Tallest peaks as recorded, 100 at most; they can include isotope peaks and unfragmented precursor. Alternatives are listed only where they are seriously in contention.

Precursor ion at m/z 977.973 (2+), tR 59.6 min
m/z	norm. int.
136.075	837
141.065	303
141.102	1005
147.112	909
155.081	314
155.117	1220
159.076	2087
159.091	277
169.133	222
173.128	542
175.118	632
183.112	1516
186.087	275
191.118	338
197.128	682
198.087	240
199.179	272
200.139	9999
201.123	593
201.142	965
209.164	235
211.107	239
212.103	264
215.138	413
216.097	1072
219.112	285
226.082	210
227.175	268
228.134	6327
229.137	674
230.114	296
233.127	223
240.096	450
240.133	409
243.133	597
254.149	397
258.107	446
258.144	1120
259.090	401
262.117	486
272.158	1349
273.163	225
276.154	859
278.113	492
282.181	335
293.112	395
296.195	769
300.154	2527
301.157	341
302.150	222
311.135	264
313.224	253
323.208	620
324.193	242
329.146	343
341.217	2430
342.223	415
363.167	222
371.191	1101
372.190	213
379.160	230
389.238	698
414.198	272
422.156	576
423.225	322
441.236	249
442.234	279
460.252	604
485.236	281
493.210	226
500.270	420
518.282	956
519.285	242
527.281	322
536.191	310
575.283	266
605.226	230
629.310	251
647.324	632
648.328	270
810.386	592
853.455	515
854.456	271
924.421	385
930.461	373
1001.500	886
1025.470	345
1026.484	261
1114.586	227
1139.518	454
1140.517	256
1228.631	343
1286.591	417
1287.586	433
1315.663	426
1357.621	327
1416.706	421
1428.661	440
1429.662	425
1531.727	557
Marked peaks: y1 = 147.11 | y2 = 276.15 | y3 = 389.24 | y4 = 518.28 | y5 = 647.32 | y6 = 810.39 | y7 = 924.42 | y8 = 1025.47 | y9 = 1139.52 | y10 = 1286.59 | y11 = 1357.62 | y12 = 1428.66 | b2 = 228.13 | b3 = 341.22 | b4 = 527.28 | b8 = 930.46 | y2-18 = 258.14 | y4-18 = 500.27 | y5-18 = 629.31 | b2-17 = 211.11 | b3-18 = 323.21 | b3-17 = 324.19 | a2 = 200.14 | a3 = 313.22 | internal-AF-28 = 191.12 | internal-NT-18 = 198.09 | internal-IL-28 = 199.18 | internal-EI-28 = 215.14 | internal-NT = 216.10 | internal-AF = 219.11 | internal-IL = 227.18 | internal-E(+57.02)A-28 = 230.11 | internal-E(+57.02)A-18 = 240.10 | internal-EI = 243.13 | internal-E(+57.02)A = 258.11 | internal-EE = 259.09 | internal-FN = 262.12 | internal-LE(+57.02)-28 = 272.16 | internal-NY = 278.11 | internal-YE = 293.11 | internal-LE(+57.02) = 300.15 | internal-E(+57.02)AA-18 = 311.14 | internal-E(+57.02)AA = 329.15 | internal-FNT = 363.17 | internal-LE(+57.02)A = 371.19 | internal-TNY = 379.16 | internal-YEE = 422.16 | immonium Y = 136.08 | a2 13C = 201.14 | b2 13C = 229.14 | internal-LE(+57.02)-28 13C = 273.16 | internal-LE(+57.02) 13C = 301.16 | b3 13C = 342.22 | y4 13C = 519.29 | y5 13C = 648.33 | y9 13C = 1140.52 | y10 13C = 1287.59 | y12 13C = 1429.66
Candidate peptides:
- NILE(+57.02)AAFNTNYEEIEK 0.90
Molecular formula: C86H131N21O31
Theoretical neutral mass: 1953.9320 Da
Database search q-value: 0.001
Observed mass: 1953.931 Da
Residues the ladder does not order: N1-I2

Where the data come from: Cleavage enzyme: trypsin. How were the ions fragmented? By HCD.